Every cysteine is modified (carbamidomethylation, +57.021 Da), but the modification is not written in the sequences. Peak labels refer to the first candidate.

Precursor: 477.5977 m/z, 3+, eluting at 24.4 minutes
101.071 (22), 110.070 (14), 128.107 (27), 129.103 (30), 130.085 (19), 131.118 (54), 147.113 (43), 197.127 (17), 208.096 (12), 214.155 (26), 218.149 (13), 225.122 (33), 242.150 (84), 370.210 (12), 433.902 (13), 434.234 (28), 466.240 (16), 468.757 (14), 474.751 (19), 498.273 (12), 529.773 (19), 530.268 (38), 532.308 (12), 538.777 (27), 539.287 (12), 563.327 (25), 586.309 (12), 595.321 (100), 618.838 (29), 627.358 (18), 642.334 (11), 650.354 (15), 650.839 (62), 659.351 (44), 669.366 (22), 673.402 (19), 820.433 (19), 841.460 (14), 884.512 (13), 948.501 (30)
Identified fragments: y(1) +K = 147.113, y(2) +A = 218.149, y(6) = 673.402, y(7) +M(ox) = 820.433, y(8) +Q = 948.501, y(8)²⁺ = 474.751, y(9)²⁺ +Q = 538.777, y(10)²⁺ +L = 595.321, y(11)²⁺ +Q = 659.351, b(2) +IQ = 242.150, y(1)-H2O = 129.103, y(1)-NH3 = 130.085, y(8)-NH3²⁺ = 466.240, y(9)-H2O²⁺ = 529.773, y(9)-NH3²⁺ = 530.268, y(10)-H2O²⁺ = 586.309, y(11)-NH3²⁺ = 650.839, b(2)-NH3 = 225.122, a(2) = 214.155, int(QLQ) = 370.210, imm(Q) = 101.071
Plausible peptides:
1) IQLQQM(ox)GERLAK (0.99)
Calculated monoisotopic mass: 1429.7711 Da | Mass error: +0.1 ppm | Protein match: Nesprin-1 (SYNE1, Q8NF91) | Position in protein: 7834-7845 | Neutral mass: 1429.771 Da

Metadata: The sample was taken from Homo sapiens. Protease used: trypsin. Fragmentation technique: HCD.